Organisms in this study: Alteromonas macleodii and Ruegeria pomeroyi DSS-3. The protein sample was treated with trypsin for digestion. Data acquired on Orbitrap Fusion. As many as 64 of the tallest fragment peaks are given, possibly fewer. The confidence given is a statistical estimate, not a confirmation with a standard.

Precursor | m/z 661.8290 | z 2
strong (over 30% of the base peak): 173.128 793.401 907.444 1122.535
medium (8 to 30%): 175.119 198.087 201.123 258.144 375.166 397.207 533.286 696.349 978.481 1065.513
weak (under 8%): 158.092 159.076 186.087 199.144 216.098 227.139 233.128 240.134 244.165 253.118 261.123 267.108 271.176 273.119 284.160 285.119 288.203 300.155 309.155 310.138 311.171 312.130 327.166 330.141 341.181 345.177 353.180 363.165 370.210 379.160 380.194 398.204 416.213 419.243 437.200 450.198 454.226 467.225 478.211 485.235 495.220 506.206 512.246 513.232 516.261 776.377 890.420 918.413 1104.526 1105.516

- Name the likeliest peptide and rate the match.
  SLGSANPYNMIR
Probability correct: 99%
Also possible: none close

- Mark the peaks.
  {"y1": 175.119, "y2": 288.203, "y3": 419.243, "y4": 533.286, "y5": 696.349, "y6": 793.401, "y6^2+": 397.207, "y7": 907.444, "y7^2+": 454.226, "y8": 978.481, "y9": 1065.513, "y10": 1122.535, "b2": 201.123, "b3": 258.144, "b4": 345.177, "b5": 416.213, "y1-NH3": 158.092, "y2-NH3": 271.176, "y4-NH3": 516.261, "y6-NH3": 776.377, "y7-NH3": 890.420, "y10-H2O": 1104.526, "y10-NH3": 1105.516, "b3-H2O": 240.134, "b4-H2O": 327.166, "b5-H2O": 398.204, "b6-H2O": 512.246, "b6-NH3": 513.232, "a2": 173.128, "SA internal": 159.076, "AN internal": 186.087, "GSA-H2O internal": 198.087, "GSA internal": 216.098, "PY-CO internal": 233.128, "PY internal": 261.123, "SAN internal": 273.119, "GSAN internal": 330.141, "NPY internal": 375.166, "PYNM internal": 506.206}